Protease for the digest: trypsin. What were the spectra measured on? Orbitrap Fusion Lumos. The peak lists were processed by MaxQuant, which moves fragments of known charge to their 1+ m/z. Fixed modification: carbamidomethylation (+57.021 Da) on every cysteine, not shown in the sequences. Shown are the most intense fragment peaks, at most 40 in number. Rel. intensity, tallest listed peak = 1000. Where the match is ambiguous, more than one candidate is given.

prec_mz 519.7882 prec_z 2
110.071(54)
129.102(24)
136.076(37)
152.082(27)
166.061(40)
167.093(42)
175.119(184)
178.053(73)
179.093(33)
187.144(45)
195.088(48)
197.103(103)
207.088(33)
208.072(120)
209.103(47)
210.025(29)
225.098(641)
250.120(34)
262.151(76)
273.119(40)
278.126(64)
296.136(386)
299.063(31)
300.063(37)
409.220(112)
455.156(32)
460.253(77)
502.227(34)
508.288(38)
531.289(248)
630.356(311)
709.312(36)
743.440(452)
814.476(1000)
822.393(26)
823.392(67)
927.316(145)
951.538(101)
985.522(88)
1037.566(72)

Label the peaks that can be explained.
175.119 → y1 +R
460.253 → y4 +GID
531.289 → y5 +A
630.356 → y6 +V
743.440 → y7 +L
814.476 → y8 +A
951.538 → y9 +H
225.098 → b2 +SH
296.136 → b3 +A
409.220 → b4 +L
508.288 → b5 +V
273.119 → y2-NH3
207.088 → b2-H2O
278.126 → b3-H2O
197.103 → a2
209.103 → int(HA)
110.071 → imm H

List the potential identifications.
{"SHALVAGIDR": "99%"}

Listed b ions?
b2, b3, b4 and b5.

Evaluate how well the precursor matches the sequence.
Error in ppm: +0.1 (calculated m/z 519.7882).

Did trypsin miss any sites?
Zero missed sites.

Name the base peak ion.
m/z 814.476 is assigned as y8, that is, the last 8 residues (ALVAGIDR), charge 1+.